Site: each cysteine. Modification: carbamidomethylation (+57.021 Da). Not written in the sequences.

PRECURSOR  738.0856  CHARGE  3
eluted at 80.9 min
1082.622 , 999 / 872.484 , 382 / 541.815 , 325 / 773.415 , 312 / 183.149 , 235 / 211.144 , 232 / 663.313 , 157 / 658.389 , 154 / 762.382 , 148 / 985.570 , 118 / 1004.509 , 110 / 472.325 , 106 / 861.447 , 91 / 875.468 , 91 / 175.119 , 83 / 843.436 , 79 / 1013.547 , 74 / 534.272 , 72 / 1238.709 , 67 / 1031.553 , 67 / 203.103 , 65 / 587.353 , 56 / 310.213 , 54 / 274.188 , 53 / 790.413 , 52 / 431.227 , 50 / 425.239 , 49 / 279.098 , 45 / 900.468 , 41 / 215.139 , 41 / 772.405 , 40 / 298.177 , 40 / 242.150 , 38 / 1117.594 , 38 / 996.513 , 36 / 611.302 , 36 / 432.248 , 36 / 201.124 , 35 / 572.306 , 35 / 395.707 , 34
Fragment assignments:
175.119: y1
183.149: internal PL-CO
203.103: b2
211.144: internal PL
215.139: internal TI
242.150: internal ALG
298.177: b3-H2O
310.213: internal VPL
425.239: internal PLVD
472.325: y4
541.815: y10(2+)
572.306: b6
587.353: y5
611.302: internal PLVDAD
658.389: y6
772.405: b8-H2O
773.415: y7
790.413: b8
843.436: b9-H2O
861.447: b9
872.484: y8
985.570: y9
1013.547: b11-H2O
1031.553: b11
1082.622: y10
1238.709: y12
Proposed peptide: TTIANAFAALGVPLVDADIIAR
Match probability: 99%
Formula: C100H166N26O30; Theoretical neutral mass: 2211.2263 Da; Mass error: +3.9 ppm; Explained intensity: 80%; Bond coverage: 14 of 21; Protein: Dephospho-CoA kinase (coaE, Q7N158); Species: Photorhabdus laumondii; Neutral mass: 2211.235 Da; Order not fixed by the main ion series: I3-A6, F7-A8, I19-A21

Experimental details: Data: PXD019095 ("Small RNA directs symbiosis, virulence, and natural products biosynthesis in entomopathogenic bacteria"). The sample was sourced from Photorhabdus laumondii. The enzyme used for digestion was trypsin. Instrument for these spectra: Q Exactive.